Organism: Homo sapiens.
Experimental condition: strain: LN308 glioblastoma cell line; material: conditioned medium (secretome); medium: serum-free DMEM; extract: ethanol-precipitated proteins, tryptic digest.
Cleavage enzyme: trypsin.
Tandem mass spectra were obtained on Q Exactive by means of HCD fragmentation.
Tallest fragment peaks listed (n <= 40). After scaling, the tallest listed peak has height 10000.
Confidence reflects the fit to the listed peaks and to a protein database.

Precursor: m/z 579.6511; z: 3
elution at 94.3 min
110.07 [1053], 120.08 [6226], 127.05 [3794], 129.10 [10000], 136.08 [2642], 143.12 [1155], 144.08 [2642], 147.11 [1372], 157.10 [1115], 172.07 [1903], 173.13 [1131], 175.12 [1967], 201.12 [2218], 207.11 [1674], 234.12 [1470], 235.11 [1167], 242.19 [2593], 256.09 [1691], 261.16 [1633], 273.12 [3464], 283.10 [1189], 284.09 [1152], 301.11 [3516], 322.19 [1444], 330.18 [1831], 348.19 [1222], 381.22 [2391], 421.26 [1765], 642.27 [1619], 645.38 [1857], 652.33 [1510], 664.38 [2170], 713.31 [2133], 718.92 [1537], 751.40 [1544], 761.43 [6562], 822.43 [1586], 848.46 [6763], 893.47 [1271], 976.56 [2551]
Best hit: GNEFSILKSPGSVVFR
Match confidence: 0.99
Chemical formula: C79H125N21O23
Monoisotopic mass: 1735.9257 Da
Cleavages seen: 10 of 15
Protein: Renin receptor (ATP6AP2, O75787)
Measured neutral mass: 1735.931 Da
Termini: one end was not made by the enzyme
Residues whose order the peaks leave open: G1-N2, S5-L7, G11-V13
Peak identities:
ion	m/z
imm F	120.08
a2	144.08
b2	172.07
int. SI-CO	173.13
y1	175.12
int. SI	201.12
int. FS-CO	207.11
int. FS	235.11
int. LK	242.19
a3	273.12
b3-H2O	283.10
b3-NH3	284.09
b3	301.11
y2	322.19
int. FSI-H2O	330.18
int. FSI	348.19
y7 2+	381.22
y3	421.26
y12 2+	645.38
y6	664.38
y13 2+	718.92
y7	761.43
y8	848.46
y9	976.56